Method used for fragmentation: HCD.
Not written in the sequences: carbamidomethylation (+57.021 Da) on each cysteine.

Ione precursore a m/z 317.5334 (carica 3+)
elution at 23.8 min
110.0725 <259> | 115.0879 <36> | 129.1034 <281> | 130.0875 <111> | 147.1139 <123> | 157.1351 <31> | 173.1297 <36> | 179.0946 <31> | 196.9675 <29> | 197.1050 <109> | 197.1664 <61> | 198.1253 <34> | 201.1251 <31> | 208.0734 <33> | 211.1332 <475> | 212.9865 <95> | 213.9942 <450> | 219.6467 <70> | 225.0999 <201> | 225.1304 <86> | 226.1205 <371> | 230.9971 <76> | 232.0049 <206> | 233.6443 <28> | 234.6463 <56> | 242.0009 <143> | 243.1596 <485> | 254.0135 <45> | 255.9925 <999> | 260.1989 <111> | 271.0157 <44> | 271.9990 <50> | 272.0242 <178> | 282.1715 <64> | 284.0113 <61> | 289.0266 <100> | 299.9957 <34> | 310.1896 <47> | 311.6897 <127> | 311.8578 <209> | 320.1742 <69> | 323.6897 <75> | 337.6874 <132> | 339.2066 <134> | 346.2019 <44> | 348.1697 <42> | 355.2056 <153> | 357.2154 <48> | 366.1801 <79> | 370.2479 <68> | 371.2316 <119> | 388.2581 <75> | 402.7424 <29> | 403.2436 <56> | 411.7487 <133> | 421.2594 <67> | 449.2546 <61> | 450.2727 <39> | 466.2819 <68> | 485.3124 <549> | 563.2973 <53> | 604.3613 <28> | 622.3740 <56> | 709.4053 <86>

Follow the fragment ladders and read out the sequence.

With a charge of 3+, the precursor at m/z 317.5334 amounts to 949.578 Da as a neutral molecule.

y series | from C-terminus | start H2O + H+ (19.018):
y1 147.1139: +128.0961 = K
y2 260.1989: +113.0850 = L/I
y3 388.2581: +128.0592 = Q
y4 485.3124: +97.0543 = P
y5 622.3740: +137.0616 = H
y6 709.4053: +87.0313 = S
MH+ exceeds the last y ion by 241.18, corresponding to a gap, perhaps K + L/I

What the steps support is (241.18 Da)SHPQLK; they leave the rest open. Read L as L or I.

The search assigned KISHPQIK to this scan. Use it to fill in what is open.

Gap 241.18 -> KI (241.179)
The whole peptide comes to 949.571 Da, against 949.578 measured.

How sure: 99%
Identified fragments: 485.31 y4, 243.16 y4^2, 129.10 y1-18, 110.07 Imm-H, 311.86 precursor-17^3, 355.21 y6^2, 339.21 internal PQI, 411.75 y7^2, 337.69 b6-17^2, 311.69 y5^2, 147.11 y1, 371.23 y3-17, 260.20 y2, 130.09 y1-17, 225.13 b4-17^2, 709.41 y6, 388.26 y3, 466.28 b4, 370.25 y3-18, 282.17 b5^2, 449.25 b4-17, 234.65 y4-17^2, 622.37 y5, 346.20 b6^2, 402.74 b7^2, 233.64 b4^2